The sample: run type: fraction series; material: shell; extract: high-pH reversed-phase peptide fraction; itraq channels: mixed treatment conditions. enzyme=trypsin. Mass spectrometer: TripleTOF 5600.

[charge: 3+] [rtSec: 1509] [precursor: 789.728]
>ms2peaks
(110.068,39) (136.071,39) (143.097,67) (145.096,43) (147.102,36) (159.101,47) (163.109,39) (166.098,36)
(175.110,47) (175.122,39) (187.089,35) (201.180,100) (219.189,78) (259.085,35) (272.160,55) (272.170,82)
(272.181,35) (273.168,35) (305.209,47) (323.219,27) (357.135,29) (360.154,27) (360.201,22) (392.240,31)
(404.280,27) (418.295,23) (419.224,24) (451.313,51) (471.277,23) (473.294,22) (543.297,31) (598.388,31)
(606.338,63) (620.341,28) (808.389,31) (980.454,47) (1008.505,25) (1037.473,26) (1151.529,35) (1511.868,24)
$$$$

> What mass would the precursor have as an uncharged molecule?
Multiplying (m/z − 1.00728) by 3 gives a neutral mass of 2366.162 Da.

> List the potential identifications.
[iTRAQ8plex]-SVDSDGDGNVNFEEFK[iTRAQ8plex]
ID confidence: 99%
Next best: none

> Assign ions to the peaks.
606.34: b3; 451.31: y1; 980.45: b7; 1151.53: b9; 392.24: b1; 808.39: b5; 598.39: y2; 1037.47: b8; 473.29: b2-H2O

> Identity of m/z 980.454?
m/z 980.454 = b7; the first 7 residues (SVDSDGD), charge 1+.

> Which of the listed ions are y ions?
y1 and y2.

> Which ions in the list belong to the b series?
b1, b3, b5, b7, b8 and b9.